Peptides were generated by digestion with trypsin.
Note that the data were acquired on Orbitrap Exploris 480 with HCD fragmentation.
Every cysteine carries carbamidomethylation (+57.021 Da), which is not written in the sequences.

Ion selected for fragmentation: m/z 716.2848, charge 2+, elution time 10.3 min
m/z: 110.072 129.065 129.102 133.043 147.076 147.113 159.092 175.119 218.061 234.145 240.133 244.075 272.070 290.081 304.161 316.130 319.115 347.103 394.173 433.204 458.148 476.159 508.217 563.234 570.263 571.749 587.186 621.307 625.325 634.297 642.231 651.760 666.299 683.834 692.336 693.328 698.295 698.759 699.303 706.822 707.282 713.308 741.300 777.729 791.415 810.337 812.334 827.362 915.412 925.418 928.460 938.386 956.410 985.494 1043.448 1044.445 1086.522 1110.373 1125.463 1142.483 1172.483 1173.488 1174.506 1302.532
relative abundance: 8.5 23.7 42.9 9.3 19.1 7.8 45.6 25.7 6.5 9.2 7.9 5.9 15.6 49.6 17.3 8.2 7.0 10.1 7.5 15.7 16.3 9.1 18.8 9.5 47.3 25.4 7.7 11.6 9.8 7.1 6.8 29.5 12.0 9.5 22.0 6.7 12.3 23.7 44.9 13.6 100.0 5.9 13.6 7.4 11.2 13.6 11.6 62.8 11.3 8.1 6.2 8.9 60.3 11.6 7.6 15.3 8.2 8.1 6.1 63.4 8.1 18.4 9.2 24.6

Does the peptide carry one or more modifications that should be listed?
No reportable modification.

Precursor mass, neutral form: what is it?
Taking the proton mass 1.00728 off the m/z and then multiplying by 2 gives 1430.555 Da.

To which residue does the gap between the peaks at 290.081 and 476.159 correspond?
Gap of 186.078 observed, consistent with residue mass 186.079 for tryptophan (W).

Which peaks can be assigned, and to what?
175.12  y1
304.16  y2
433.20  y3
570.26  y4
699.30  y5
827.36  y6
956.41  y7
1142.48  y8
571.75  y8^2+
1302.53  y9
651.76  y9^2+
290.08  b2
476.16  b3
810.34  y6-NH3
938.39  y7-H2O
1125.46  y8-NH3
563.23  y8-NH3^2+
272.07  b2-H2O
458.15  b3-H2O
587.19  b4-H2O
707.28  parent-H2O^2+
316.13  internal-WE
110.07  imm H
133.04  imm C(cam)
159.09  imm W

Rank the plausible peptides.
  ECWEQEHEER (near certain, 99%)
Probable second peptide in the scan: CGETGHVAINCSK [z=2] - y1 147.11, b2 218.06, y2 234.15, b3 347.10, y3 394.17, y4 508.22, y5 621.31, b6 642.23, y6 692.34, b7 741.30, b8 812.33, b9 925.42, y9 985.49